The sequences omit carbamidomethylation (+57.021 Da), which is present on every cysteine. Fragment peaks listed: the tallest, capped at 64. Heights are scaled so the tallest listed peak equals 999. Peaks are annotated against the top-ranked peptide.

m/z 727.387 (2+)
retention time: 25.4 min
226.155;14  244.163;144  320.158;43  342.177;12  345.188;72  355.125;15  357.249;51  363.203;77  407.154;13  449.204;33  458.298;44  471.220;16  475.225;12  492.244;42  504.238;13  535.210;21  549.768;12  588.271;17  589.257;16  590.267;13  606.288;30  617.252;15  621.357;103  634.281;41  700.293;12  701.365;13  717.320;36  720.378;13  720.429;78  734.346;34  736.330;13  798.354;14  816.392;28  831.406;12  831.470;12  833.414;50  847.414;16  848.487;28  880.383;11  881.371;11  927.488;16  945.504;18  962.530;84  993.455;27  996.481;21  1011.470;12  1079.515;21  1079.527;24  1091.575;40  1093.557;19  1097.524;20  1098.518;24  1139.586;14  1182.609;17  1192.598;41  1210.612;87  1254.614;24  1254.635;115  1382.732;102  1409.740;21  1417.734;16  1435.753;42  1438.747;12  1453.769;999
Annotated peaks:
y2: 244.163
y3: 357.249
y4: 458.298
y5: 621.357
y6: 720.429
y7: 848.487
y8: 962.530
y9: 1091.575
y10: 1254.635
y11: 1382.732
b3: 363.203
b4: 492.244
b5: 606.288
b6: 734.346
b7: 833.414
b8: 996.481
b9: 1097.524
b10: 1210.612
y2-H2O: 226.155
y8-NH3: 945.504
b3-H2O: 345.188
b5-H2O: 588.271
b5-NH3: 589.257
b6-NH3: 717.320
b7-NH3: 816.392
b9-H2O: 1079.515
b10-H2O: 1192.598
a10: 1182.609
precursor: 1453.769
NQV internal: 342.177
YEN internal: 407.154
ENQV internal: 471.220
YENQ internal: 535.210
b9 iso1: 1098.518
Proposed peptide: AKYENQVYTLPK [0.99]
Monoisotopic mass: 1452.7613 Da | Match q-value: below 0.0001 | Species: Caulobacter vibrioides | Measured neutral mass: 1452.759 Da | Residues whose order the peaks leave open: P11-K12

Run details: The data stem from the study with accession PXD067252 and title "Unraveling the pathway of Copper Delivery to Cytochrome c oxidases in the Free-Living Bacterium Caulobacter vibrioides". Source organism: Caulobacter vibrioides NA1000. Experimental condition: strain: NA1000; material: whole cells. Digested with trypsin. Note that the instrument was timsTOF Pro.